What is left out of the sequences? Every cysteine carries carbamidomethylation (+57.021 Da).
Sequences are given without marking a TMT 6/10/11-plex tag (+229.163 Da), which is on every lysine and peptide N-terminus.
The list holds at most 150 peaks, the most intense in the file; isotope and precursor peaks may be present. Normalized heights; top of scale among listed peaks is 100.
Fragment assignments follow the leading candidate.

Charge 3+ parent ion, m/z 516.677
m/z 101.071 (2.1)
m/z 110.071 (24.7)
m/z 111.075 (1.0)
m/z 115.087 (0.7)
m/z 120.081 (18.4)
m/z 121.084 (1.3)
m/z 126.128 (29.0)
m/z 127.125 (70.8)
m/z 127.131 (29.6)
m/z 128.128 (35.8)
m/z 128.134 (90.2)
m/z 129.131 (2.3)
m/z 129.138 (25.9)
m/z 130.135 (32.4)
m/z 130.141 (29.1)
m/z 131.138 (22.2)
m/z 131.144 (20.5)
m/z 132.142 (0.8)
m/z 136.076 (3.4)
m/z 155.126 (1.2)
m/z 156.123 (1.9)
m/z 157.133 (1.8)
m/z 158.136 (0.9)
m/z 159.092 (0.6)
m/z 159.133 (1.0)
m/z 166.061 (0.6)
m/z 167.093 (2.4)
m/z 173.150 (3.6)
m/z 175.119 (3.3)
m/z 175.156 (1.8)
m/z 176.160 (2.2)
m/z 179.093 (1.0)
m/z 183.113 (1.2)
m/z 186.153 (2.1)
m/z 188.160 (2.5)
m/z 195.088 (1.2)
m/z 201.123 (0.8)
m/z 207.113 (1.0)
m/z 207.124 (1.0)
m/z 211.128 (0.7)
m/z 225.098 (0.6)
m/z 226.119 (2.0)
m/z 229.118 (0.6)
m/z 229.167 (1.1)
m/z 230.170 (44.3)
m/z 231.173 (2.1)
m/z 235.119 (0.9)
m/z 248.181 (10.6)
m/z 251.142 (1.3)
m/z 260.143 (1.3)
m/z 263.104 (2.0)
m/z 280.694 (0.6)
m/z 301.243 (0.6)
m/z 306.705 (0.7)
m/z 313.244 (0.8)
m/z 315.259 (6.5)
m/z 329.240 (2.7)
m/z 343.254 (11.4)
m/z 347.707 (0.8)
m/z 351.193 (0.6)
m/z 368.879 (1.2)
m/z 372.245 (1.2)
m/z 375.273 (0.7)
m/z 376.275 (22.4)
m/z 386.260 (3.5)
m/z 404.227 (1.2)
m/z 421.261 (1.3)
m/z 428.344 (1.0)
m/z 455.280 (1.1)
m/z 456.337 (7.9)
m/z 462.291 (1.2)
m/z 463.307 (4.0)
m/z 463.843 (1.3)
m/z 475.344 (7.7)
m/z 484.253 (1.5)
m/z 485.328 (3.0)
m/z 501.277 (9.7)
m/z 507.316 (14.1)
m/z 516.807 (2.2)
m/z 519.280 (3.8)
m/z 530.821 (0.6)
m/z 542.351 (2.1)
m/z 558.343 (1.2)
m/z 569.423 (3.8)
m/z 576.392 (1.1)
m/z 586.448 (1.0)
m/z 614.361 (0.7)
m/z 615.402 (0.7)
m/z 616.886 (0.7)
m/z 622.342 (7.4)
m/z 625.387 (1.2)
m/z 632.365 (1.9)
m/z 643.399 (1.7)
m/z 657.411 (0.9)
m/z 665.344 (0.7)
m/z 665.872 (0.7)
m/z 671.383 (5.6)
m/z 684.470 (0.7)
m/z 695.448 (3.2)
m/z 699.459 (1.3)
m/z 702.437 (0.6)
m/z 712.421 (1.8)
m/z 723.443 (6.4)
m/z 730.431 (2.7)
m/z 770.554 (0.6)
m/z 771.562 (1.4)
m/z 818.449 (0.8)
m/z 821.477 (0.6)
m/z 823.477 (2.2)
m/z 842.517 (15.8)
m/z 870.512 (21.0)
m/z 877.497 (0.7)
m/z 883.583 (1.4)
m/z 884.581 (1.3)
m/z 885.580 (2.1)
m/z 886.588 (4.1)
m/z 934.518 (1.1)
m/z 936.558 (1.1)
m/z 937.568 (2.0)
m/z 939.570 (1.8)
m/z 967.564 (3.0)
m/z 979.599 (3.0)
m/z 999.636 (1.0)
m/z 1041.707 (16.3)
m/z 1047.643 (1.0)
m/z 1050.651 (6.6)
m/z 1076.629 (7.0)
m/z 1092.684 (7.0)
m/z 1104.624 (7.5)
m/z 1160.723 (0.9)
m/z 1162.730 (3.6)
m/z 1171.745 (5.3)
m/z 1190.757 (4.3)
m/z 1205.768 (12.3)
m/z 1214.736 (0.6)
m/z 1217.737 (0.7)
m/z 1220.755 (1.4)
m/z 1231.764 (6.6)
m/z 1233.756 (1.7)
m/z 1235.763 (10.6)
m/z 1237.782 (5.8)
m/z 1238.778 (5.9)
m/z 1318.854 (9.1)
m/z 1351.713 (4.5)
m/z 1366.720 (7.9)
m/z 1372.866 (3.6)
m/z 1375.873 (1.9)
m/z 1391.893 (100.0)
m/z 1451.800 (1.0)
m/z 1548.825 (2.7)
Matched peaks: y1 at 376.28, y2 at 507.32, y3 at 622.34, y4 at 979.60, y5 at 1092.68, y6 at 1205.77, b1 at 343.25, b2 at 456.34, b3 at 569.42, b4++ at 463.84, b5 at 1041.71, a1 at 315.26, a2 at 428.34, whole tag at 230.17, tag reporter at 126.13, tag reporter at 127.13, tag reporter at 127.13, tag reporter at 128.13, tag reporter at 128.13, tag reporter at 129.13, tag reporter at 129.14, tag reporter at 130.14, tag reporter at 130.14, tag reporter at 131.14, tag reporter at 131.14, tag reporter isotope at 132.14, whole tag isotope at 231.17
Suggested sequence: LLLKDMK
Confidence: 99%
Lower-ranked matches: none found
Modified residues: only the fixed ones; Elemental formula: C63[13C]12H133N12[15N]3O16S; Explained intensity: 55%; Organism: Homo sapiens; Residues the ladder does not order: none

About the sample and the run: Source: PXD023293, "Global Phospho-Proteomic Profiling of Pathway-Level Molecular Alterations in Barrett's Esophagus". Sample organism: Homo sapiens. Recorded for this sample: material: esophageal biopsy; multiplexed: Barrett's esophagus, paired adjacent normal and non-Barrett's control biopsies. Cleaved with trypsin. Acquisition instrument: Q Exactive HF-X. Multiply charged fragments may be listed at their singly charged m/z, since the data were charge-deconvoluted.